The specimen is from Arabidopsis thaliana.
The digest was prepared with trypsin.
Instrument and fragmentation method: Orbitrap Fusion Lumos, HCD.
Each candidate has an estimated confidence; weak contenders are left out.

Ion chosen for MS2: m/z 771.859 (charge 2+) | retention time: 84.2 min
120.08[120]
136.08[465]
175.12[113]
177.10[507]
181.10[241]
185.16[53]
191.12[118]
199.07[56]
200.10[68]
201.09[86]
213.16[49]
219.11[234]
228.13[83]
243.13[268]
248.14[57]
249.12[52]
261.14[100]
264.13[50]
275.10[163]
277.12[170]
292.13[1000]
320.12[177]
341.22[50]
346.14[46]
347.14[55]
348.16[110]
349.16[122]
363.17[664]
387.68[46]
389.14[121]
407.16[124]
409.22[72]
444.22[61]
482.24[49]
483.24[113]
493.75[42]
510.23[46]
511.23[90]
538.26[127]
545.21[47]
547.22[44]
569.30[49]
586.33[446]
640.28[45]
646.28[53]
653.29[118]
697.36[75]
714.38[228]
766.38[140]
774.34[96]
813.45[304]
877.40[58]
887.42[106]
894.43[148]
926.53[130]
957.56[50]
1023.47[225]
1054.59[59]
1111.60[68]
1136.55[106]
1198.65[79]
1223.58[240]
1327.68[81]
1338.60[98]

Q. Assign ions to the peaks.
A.
| m/z | ion |
|---|---|
| 175.12 | y1 |
| 409.22 | y3 |
| 538.26 | y4 |
| 653.29 | y5 |
| 766.38 | y6 |
| 894.43 | y7 |
| 1023.47 | y8 |
| 1136.55 | y9 |
| 1223.58 | y10 |
| 1338.60 | y11 |
| 320.12 | b2 |
| 407.16 | b3 |
| 877.40 | y7-17 |
| 389.14 | b3-18 |
| 177.10 | a1 |
| 292.13 | a2 |
| 120.08 | immonium F |

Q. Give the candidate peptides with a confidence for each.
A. (cam)-FDSLEQLDEFSR
Certainty: 0.85

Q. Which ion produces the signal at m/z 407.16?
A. m/z 407.16, ion b3, the first 3 residues (FDS), charge 1+.

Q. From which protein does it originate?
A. Cytochrome b559 subunit alpha (psbE, P56779), residues 70 to 81.

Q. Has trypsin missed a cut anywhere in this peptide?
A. Zero missed sites.

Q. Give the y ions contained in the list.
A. y1, y3, y4, y5, y6, y7, y8, y9, y10 and y11.